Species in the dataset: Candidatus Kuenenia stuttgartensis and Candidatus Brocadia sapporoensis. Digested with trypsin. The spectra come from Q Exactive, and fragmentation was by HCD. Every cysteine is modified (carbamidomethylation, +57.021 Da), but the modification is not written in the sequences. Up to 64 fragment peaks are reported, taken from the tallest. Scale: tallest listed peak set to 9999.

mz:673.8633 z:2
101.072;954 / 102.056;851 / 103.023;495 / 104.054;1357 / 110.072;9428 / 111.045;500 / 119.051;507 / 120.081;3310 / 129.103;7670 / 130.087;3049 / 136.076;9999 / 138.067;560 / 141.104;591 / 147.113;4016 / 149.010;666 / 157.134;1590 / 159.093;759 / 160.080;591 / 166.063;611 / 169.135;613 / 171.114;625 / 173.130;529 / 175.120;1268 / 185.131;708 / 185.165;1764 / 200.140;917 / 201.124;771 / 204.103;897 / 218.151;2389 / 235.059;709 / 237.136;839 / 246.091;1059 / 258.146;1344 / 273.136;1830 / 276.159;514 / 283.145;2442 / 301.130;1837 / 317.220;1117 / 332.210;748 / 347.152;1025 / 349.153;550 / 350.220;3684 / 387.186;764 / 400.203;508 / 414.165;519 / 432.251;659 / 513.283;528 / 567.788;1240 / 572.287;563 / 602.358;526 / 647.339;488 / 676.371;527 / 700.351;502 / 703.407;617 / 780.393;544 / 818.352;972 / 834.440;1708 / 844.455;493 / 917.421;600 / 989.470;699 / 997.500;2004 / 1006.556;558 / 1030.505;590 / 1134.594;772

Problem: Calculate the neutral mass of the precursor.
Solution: 1345.712 Da [(m/z − 1.00728) × 2].

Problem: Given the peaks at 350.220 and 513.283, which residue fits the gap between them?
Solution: The two peaks differ by 163.063; this matches tyrosine (Y), residue mass 163.063.

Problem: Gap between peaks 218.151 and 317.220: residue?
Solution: Delta = 99.069; match: valine (V) (residue mass 99.068).

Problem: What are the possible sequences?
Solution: IVHYMTGLDVAK
Conf.: very strong, 99%
Competing matches: none

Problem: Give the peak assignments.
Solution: 104.05 imm M, 110.07 imm H, 129.10 y1-H2O, 130.09 y1-NH3, 136.08 imm Y, 147.11 y1, 171.11 internal-GL, 185.17 a2, 200.14 y2-H2O, 201.12 y2-NH3, 218.15 y2, 237.14 internal-VH, 273.14 internal-HY-CO, 301.13 internal-HY, 317.22 y3, 332.21 b3-H2O, 350.22 b3, 387.19 internal-TGLD, 400.20 internal-VHY, 432.25 y4, 513.28 b4, 567.79 y10²⁺, 602.36 y6, 703.41 y7, 834.44 y8, 997.50 y9, 1030.51 b9